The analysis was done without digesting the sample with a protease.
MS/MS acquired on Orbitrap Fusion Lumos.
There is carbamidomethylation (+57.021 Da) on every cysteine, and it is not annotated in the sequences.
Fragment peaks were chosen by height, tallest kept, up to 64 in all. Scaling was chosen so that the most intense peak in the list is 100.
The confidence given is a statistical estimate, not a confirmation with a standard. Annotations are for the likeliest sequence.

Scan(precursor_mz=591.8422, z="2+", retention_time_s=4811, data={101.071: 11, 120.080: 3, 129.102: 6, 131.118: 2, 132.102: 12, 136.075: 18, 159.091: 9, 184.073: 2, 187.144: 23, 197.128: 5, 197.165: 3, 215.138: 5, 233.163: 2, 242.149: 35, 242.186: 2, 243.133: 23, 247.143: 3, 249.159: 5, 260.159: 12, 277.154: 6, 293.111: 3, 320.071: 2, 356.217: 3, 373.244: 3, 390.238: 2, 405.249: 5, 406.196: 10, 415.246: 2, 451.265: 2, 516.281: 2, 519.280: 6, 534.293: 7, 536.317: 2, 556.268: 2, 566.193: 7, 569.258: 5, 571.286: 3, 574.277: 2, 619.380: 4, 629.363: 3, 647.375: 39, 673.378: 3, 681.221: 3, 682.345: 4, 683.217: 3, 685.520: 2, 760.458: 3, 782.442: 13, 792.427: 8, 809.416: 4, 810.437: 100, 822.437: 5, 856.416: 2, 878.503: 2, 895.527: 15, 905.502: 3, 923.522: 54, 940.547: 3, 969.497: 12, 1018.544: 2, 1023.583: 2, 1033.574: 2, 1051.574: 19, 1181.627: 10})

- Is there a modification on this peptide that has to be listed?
  No modification to report.

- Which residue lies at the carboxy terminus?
  That is leucine or isoleucine (L/I).

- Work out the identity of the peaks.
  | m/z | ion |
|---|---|
| 132.102 | y1 |
| 260.159 | y2 |
| 373.244 | y3 |
| 242.186 | b2 |
| 405.249 | b3 |
| 534.293 | b4 |
| 647.375 | b5 |
| 810.437 | b6 |
| 923.522 | b7 |
| 1051.574 | b8 |
| 242.149 | y2-H2O |
| 243.133 | y2-NH3 |
| 356.217 | y3-NH3 |
| 519.280 | y4-NH3 |
| 516.281 | b4-H2O |
| 629.363 | b5-H2O |
| 792.427 | b6-H2O |
| 1033.574 | b8-H2O |
| 619.380 | a5 |
| 782.442 | a6 |
| 895.527 | a7 |
| 1023.583 | a8 |
| 249.159 | LY-CO internal |
| 277.154 | LY internal |
| 293.111 | YE internal |
| 390.238 | LYL internal |
| 406.196 | LYE internal |
| 569.258 | YELY internal |
| 101.071 | Imm-Q |
| 136.075 | Imm-Y |

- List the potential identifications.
  KLYELYLQL
Certainty: 99%

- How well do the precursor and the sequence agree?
  The calculated m/z is 591.8421, so the error is +0.2 ppm.

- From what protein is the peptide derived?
  Small subunit processome component 20 homolog (UTP20, O75691, Homo sapiens), residues 936 to 944.

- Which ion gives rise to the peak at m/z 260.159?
  For m/z 260.159, the assignment is y2: the last 2 residues (QL), charge 1+.

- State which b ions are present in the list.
  b2, b3, b4, b5, b6, b7 and b8.